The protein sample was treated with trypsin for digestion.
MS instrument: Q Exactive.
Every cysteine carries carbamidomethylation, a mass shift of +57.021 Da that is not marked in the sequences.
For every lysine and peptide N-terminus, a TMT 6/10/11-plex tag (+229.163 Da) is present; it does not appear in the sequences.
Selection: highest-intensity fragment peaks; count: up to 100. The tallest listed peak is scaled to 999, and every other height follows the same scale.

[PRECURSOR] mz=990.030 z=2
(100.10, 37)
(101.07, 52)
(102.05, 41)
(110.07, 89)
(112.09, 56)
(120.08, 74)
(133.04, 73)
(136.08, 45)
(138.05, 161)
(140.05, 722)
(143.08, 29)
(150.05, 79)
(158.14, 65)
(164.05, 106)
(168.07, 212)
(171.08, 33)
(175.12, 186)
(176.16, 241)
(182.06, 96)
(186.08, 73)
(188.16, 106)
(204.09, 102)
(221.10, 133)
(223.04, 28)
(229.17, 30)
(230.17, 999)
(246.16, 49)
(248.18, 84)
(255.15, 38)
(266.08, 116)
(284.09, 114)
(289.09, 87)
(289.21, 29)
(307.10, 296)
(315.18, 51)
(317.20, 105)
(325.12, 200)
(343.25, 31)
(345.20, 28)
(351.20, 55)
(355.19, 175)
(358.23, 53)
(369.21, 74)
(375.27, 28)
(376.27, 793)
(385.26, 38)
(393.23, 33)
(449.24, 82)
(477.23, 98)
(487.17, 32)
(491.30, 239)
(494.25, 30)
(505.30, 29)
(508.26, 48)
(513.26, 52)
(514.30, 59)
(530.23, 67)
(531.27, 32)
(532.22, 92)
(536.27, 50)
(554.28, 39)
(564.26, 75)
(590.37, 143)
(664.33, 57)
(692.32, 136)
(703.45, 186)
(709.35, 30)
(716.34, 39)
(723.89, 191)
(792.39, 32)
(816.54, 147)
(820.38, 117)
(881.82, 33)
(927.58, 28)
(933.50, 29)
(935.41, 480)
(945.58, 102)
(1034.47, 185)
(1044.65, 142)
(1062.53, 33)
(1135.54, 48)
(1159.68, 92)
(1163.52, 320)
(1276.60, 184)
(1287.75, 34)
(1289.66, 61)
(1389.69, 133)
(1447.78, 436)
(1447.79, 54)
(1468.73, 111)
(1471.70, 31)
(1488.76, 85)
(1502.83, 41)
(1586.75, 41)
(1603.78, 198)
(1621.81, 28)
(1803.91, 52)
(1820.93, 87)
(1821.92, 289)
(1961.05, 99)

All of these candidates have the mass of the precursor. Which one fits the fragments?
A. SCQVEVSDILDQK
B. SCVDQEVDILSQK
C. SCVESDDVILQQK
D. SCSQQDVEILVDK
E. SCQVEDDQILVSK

D - SCSQQDVEILVDK. The b and y ions that match come to 5 for A, 5 for B, 6 for C, 21 for D and 5 for E.

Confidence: 0.99
Assigned peaks: 101.07: immonium Q, 102.05: immonium E, 133.04: immonium C(cam), 230.17: cleaved tag, 289.21: a1+, 317.20: b1+, 376.27: y1+, 449.24: a2+, 477.23: b2+, 491.30: y2+, 536.27: a3+, 564.26: b3+, 590.37: y3+, 692.32: b4+, 703.45: y4+, 792.39: a5+, 816.54: y5+, 820.38: b5+, 935.41: b6+, 945.58: y6+, 1034.47: b7+, 1044.65: y7+, 1159.68: y8+, 1163.52: b8+, 1276.60: b9+, 1389.69: b10+, 1488.76: b11+, 1502.83: y11+, 1586.75: b12-NH3+, 1603.78: b12+